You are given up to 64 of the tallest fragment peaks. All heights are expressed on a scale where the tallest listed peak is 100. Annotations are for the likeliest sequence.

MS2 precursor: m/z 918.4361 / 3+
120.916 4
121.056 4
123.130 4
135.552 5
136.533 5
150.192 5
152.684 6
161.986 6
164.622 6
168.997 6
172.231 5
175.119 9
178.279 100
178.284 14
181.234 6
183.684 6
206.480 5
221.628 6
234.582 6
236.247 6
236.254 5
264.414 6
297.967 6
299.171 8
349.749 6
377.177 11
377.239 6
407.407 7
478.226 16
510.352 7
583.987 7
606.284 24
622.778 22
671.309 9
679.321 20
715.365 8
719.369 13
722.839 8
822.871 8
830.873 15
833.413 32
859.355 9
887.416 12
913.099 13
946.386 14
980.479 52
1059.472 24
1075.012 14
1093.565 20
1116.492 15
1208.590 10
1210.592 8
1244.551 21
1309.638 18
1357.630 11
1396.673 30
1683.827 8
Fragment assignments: 175.12 [y1] | 377.18 [y3] | 478.23 [y4] | 606.28 [y5] | 719.37 [y6] | 833.41 [y7] | 980.48 [y8] | 1093.57 [y9] | 1208.59 [y10] | 1309.64 [y11] | 1396.67 [y12] | 859.36 [b8] | 946.39 [b9] | 1059.47 [b10] | 1116.49 [b11] | 1244.55 [b12] | 622.78 [b12^2+] | 1357.63 [b13] | 679.32 [b13^2+] | 722.84 [b14^2+] | 830.87 [b16^2+] | 887.42 [b17^2+] | 299.17 [internal-IGQ]
Match: NGSEDRAESIGQLSTDIFNIQTSDR - 0.99
Molecular formula: C112H181N35O46 | Observed mass: 2752.286 Da | Residues the ladder does not order: N1-E8, S23-D24

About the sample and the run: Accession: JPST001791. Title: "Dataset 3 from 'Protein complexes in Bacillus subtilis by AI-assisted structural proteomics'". Sampled organism(s): Bacillus subtilis subsp. subtilis str. 168. Recorded for this sample: strain: 168; material: cells, soluble proteome; treatment: in-cell crosslinking with DSSO; extract: crosslinked peptides enriched by cation exchange and size exclusion chromatography. Protein cleavage by trypsin. Acquisition was done on Orbitrap Fusion Lumos.